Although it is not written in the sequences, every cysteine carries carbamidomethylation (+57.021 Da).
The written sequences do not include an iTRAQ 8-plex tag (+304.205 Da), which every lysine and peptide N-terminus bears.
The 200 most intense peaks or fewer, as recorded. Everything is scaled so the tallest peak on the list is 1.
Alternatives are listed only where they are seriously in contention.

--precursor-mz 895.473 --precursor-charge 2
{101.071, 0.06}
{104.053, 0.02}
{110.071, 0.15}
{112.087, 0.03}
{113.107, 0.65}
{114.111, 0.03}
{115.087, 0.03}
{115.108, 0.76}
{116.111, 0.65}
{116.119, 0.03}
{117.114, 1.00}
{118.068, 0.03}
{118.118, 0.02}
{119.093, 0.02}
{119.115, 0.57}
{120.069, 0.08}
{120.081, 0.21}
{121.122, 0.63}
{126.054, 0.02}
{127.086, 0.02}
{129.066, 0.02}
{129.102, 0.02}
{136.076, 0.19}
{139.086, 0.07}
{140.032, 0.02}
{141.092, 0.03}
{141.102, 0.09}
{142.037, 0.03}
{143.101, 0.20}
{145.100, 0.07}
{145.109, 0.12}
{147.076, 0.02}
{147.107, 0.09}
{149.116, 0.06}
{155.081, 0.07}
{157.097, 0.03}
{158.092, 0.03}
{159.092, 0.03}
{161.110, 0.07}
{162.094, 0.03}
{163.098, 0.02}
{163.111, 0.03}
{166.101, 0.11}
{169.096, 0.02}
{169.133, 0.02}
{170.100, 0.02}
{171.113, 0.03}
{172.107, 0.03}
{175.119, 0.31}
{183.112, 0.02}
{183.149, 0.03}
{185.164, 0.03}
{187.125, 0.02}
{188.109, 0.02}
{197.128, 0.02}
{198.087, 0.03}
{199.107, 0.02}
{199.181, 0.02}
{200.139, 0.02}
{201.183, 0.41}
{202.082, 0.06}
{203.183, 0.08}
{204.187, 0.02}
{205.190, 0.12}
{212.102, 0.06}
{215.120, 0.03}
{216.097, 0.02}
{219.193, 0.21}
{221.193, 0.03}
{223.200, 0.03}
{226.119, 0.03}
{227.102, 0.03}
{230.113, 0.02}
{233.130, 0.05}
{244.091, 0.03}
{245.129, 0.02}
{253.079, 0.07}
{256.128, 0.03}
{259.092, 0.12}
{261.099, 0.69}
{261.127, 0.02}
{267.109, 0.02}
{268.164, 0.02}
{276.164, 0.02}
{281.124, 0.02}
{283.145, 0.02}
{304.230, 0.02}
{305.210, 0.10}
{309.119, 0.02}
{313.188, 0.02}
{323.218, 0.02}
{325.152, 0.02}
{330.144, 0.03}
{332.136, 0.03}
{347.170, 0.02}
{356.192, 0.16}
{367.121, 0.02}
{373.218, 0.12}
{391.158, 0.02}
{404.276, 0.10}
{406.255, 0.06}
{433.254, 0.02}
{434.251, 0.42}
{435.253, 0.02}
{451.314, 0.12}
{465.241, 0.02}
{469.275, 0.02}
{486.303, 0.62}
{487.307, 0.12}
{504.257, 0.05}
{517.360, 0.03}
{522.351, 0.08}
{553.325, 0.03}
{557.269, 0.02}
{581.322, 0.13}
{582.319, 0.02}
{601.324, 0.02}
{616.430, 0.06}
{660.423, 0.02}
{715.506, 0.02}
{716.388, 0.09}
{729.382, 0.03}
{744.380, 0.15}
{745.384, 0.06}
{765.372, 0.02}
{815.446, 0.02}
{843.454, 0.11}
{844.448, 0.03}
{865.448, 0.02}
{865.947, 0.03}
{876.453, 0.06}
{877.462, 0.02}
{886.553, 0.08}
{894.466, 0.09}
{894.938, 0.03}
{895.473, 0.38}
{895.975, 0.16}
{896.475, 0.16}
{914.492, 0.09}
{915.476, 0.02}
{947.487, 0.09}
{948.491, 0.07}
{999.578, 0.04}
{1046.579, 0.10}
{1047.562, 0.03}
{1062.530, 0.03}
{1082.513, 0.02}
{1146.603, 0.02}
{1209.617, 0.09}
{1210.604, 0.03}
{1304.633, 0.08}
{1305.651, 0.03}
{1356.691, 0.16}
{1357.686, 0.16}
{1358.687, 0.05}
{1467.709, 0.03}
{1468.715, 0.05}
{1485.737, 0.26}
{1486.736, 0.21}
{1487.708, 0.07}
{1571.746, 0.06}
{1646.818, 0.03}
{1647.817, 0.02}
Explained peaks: no ion series assigned
Suggested sequence: no peptide assigned

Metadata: Proteolysis was carried out with trypsin. Mass spectrometer: Q Exactive.